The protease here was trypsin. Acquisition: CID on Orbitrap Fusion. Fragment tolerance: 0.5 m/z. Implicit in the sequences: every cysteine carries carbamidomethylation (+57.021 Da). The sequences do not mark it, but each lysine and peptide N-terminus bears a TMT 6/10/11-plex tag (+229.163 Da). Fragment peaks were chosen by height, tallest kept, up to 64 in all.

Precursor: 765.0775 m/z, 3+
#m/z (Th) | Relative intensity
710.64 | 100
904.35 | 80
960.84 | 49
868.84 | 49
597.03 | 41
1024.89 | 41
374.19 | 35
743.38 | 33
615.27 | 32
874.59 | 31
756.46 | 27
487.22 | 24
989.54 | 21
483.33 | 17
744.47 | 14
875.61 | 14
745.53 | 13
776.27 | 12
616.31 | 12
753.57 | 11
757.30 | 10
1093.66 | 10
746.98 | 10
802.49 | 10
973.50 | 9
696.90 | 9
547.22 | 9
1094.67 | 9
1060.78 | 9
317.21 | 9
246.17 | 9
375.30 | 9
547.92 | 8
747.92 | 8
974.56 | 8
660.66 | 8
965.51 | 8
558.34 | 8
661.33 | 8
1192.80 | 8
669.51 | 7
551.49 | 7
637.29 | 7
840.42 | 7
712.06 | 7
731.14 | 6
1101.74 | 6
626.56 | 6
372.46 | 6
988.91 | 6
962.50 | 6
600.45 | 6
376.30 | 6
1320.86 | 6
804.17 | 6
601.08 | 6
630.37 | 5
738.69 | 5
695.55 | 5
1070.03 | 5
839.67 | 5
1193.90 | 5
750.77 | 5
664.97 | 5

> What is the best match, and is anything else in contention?
SLSLDGYQVQVMQGALGAAR - very strong, 99%

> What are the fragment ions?
y2+ (246.17); y3+ or b1+ (317.21); y8++ (372.46); y4+ (374.19); y4+ 13C (375.30); b7++ (483.33); y5+ or y10++ (487.22); b8++ (547.22); y11++ (551.49); y6+ (558.34); y12++ (601.08); y7+ (615.27); y7+ 13C (616.31); b4+ (630.37); b10++ (660.66); y13++ (664.97); b11++ (710.64); y8+ (743.38); y8+ 13C (744.47); b12++ (776.27); b6+ (802.49); b14++ (868.84); y9+ (874.59); y9+ 13C (875.61); b15++ (904.35); b16++ (960.84); b7+ (965.51); y10+ (973.50); b18++ (1024.89); b8+ (1093.66); y11+ (1101.74); b9+ (1192.80); b9+ 13C (1193.90); b10+ (1320.86)

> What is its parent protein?
Uncharacterized protein (PAPYR_8014, A0ABQ8UG89), residues 258 to 277.

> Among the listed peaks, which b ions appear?
b4, b6, b7, b8, b9, b10, b11, b12, b14, b15, b16 and b18.

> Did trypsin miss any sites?
None were missed.

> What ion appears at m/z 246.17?
m/z 246.17 is assigned as y2+, that is, the last 2 residues (AR), charge 1+.